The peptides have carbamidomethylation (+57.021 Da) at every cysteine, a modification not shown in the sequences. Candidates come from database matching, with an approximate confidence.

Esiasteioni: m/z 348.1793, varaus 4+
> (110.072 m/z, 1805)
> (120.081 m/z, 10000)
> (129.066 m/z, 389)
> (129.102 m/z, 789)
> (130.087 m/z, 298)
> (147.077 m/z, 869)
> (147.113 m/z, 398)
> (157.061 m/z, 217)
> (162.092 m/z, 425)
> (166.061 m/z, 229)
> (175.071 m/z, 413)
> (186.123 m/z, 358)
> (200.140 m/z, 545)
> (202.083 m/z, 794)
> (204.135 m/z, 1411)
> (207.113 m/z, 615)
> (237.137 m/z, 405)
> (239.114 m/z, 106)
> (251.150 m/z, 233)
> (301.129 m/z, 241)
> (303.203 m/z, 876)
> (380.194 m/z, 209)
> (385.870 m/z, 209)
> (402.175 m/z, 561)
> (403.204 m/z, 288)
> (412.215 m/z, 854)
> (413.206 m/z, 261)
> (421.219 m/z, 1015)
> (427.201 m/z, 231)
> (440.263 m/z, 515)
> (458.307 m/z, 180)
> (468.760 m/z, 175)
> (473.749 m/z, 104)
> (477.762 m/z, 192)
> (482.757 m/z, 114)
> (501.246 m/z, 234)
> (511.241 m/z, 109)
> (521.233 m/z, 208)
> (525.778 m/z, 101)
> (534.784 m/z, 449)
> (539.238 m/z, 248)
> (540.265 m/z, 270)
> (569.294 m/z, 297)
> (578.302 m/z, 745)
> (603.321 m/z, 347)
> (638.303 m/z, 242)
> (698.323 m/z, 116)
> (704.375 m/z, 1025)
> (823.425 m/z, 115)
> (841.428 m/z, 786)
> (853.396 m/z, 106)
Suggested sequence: FSSNIHTYHVGK
Certainty: very strong
Elemental formula: C63H92N18O18; Monoisotopic mass: 1388.6837 Da; Precursor error: +3.2 ppm; Source protein: Spermatogenesis-associated serine-rich protein 1 (SPATS1, Q496A3); Species: Homo sapiens; Precursor neutral mass: 1388.688 Da; Order taken from the database: F1-S2
Assigned peaks:
120.08  immonium F
110.07  immonium H
204.14  y(2)
704.38  y(6)
421.22  y(7)²⁺
303.20  y(3)
147.08  internal SS-CO
412.22  y(7)-H2O²⁺
202.08  internal SN
129.10  y(1)-H2O
841.43  y(7)
578.30  y(10)²⁺
207.11  a(2)
402.18  internal HTY
440.26  y(4)
534.78  y(9)²⁺
175.07  internal SS
237.14  internal HV
147.11  y(1)
186.12  y(2)-H2O
603.32  y(5)
130.09  y(1)-NH3
569.29  y(10)-H2O²⁺
539.24  internal HTYH
301.13  internal YH
501.25  internal TYHV
251.15  internal IH
157.06  internal SS-H2O
385.87  y(10)³⁺
477.76  y(8)²⁺
468.76  y(8)-H2O²⁺
823.43  y(7)-H2O
239.11  internal HT
525.78  y(9)-H2O²⁺

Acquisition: The sample under study is from Homo sapiens. The proteins were cleaved with trypsin. Fragmentation mode: HCD.